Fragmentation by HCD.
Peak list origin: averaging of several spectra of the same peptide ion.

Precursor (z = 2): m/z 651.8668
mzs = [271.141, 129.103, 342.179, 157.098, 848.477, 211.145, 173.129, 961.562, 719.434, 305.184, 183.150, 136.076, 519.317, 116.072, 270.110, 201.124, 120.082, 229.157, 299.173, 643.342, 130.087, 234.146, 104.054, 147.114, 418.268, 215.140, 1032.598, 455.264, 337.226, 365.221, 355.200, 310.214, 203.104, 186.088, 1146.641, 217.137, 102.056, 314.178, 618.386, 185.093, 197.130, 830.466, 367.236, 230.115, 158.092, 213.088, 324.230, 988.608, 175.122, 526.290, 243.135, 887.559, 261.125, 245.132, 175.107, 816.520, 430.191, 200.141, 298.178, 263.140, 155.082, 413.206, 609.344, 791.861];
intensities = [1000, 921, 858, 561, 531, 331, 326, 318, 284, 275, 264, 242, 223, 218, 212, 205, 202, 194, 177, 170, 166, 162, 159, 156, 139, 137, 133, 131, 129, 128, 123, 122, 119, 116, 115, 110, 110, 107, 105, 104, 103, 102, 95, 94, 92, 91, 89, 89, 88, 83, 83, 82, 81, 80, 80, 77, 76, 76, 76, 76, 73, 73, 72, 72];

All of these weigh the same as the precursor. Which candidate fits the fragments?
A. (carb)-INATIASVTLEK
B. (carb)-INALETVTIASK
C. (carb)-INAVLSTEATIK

Best fit: B
How many b and y ions match? 7 for A, 15 for B and 7 for C.

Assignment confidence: 0.99
Annotated peaks: 271.14 -> b2 | 129.10 -> a1 | 342.18 -> b3 | 157.10 -> b1 | 848.48 -> y8 | 173.13 -> internal TV-CO | 961.56 -> y9 | 719.43 -> y7 | 305.18 -> y3 | 519.32 -> y5 | 201.12 -> internal TV | 299.17 -> internal NAL | 130.09 -> y1-NH3 | 234.15 -> y2 | 147.11 -> y1 | 418.27 -> y4 | 215.14 -> internal TI | 1032.60 -> y10 | 455.26 -> b4 | 186.09 -> internal NA | 1146.64 -> y11 | 102.06 -> immonium E | 314.18 -> internal ALE | 618.39 -> y6 | 197.13 -> internal TI-H2O | 830.47 -> y8-H2O | 158.09 -> internal NA-CO | 243.14 -> internal LE